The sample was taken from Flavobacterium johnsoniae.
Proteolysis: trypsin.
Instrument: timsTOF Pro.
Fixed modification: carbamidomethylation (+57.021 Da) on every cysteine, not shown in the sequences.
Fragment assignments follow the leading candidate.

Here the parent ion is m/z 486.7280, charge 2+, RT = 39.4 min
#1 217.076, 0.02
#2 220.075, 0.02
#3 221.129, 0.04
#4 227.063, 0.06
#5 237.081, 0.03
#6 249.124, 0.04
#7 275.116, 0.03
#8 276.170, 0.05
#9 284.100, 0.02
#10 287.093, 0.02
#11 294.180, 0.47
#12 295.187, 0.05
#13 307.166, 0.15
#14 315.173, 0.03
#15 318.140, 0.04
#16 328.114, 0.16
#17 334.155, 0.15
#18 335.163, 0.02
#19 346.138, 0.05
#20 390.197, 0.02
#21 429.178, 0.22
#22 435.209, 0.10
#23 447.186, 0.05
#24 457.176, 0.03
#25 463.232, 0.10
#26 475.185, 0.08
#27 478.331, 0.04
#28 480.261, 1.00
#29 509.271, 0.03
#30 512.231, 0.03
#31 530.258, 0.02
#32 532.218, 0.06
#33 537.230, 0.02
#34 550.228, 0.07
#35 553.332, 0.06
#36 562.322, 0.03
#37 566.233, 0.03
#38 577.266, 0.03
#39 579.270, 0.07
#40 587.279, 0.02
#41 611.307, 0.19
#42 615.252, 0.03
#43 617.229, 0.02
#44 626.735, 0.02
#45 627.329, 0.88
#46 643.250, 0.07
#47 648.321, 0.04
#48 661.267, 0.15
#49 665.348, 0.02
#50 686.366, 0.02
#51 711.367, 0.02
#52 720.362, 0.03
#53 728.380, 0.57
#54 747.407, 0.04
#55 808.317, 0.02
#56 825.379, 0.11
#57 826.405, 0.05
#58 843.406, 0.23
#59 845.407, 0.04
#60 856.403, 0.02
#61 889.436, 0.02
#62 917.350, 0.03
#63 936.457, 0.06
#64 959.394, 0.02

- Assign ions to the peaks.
  y2 +FK 294.180
y3 +W 480.261
y4 +F 627.329
y5 +T 728.380
y6 +D 843.406
y2-H2O 276.170
y3-NH3 463.232
b2-H2O 227.063
b3-H2O 328.114
b4-H2O 475.185
b5-H2O 661.267
internal TF-CO 221.129
internal TF 249.124
internal FW 334.155
internal DTFW 550.228

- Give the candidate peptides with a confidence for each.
  EDTFWFK (confidence 99%)

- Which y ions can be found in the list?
  y2, y3, y4, y5 and y6.

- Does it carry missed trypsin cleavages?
  No site was missed.